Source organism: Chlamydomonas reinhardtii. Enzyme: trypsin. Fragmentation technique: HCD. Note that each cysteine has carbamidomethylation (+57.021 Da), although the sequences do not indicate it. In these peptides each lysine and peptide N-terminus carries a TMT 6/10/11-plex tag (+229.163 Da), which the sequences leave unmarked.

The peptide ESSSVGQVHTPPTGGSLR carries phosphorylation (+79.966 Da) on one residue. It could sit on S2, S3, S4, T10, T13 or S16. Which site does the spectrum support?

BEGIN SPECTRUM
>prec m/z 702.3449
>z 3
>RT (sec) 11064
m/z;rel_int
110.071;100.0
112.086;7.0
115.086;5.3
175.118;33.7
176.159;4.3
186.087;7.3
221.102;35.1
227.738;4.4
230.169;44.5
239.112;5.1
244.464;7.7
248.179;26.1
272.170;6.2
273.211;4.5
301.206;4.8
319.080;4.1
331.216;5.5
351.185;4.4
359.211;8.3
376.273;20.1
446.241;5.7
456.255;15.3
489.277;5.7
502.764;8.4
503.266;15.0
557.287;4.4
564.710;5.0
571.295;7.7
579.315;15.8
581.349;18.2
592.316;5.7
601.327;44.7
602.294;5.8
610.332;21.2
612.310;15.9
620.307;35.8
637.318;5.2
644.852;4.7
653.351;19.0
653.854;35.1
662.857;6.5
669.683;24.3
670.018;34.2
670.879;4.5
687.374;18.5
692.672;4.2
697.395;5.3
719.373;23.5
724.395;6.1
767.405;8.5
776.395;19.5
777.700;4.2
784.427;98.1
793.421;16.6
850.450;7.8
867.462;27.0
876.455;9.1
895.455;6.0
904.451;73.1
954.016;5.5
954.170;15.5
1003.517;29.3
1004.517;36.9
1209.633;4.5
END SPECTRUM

The modification sits at T10, so the peptide is ESSSVGQVHT(ph)PPTGGSLR. What is seen for y7 at 687.374 and y8 at 784.427 fits T10 and does not fit T13. The observation of b4 at 620.307, b7 at 904.451 and b8 at 1003.517 is consistent with T10 and inconsistent with S4. Evidence: y5 at 489.277, y7 at 687.374 and y8 at 784.427. Fits T10. Does not fit S16.

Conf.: 99%
Fragment assignments: H immonium at 110.07, R-NH3 immonium at 112.09, y1 at 175.12, int GQ at 186.09, intact tag at 230.17, int HT(ph) at 319.08, a1 at 331.22, b1 at 359.21, b2 at 446.24, y5 at 489.28, y10-H3PO4++ at 502.76, b4-H2O at 602.29, b10-H3PO4++ at 612.31, b4 at 620.31, p-H3PO4+++ at 669.68, p-H3PO4+++ iso1 at 670.02, y7 at 687.37, b5 at 719.37, y8-NH3 at 767.41, b6 at 776.40, y8 at 784.43, y9-H3PO4 at 867.46, a7 at 876.46, b7 at 904.45, b8 at 1003.52, y10-H3PO4 at 1004.52